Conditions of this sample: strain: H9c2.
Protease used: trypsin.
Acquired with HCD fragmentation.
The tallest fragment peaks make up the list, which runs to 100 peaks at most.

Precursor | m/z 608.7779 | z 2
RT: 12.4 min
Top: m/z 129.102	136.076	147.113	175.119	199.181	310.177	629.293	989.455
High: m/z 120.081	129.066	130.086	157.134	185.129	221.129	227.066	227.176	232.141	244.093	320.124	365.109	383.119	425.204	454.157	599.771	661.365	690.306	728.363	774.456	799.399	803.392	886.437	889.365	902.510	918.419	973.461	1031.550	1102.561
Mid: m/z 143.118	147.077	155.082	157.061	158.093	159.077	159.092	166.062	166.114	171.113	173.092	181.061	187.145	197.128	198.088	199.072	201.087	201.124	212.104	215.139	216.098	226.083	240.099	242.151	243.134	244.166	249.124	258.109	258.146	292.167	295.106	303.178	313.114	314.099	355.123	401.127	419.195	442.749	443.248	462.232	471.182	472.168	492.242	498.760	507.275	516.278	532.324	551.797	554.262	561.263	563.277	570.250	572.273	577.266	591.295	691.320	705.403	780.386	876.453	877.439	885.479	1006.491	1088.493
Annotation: 147.113 y1 | 310.177 y2 | 425.204 y3 | 572.273 y4 | 629.293 y5 | 728.363 y6 | 799.399 y7 | 886.437 y8 | 973.461 y9 | 1088.493 y10 | 244.093 b2 | 129.102 y1-H2O | 130.086 y1-NH3 | 292.167 y2-H2O | 554.262 y4-H2O | 226.083 b2-H2O | 227.066 b2-NH3 | 313.114 b3-H2O | 314.099 b3-NH3 | 401.127 b4-NH3 | 471.182 b5-H2O | 472.168 b5-NH3 | 570.250 b6-H2O | 889.365 b9-H2O | 216.098 a2 | 599.771 precursor-H2O^2+ | 258.146 internal SAV | 320.124 internal GFD | 419.195 internal VGFD | 120.081 F immonium | 136.076 Y immonium
Best hit: QDSSAVGFDYK
Certainty: confident, 99%
Modified residues: none | Formula: C53H77N13O20 | Error: +0.4 ppm | Explained intensity: 40% | Cleavages seen: 10 of 10 | Stretches of unproven order: none
Another precursor seems to contribute: IIADLEEEQR (2+), giving 175.119 y1 | 227.176 b2 | 303.178 y2 | 561.263 y4 | 690.306 y5 | 803.392 y6 | 918.419 y7 | 989.455 y8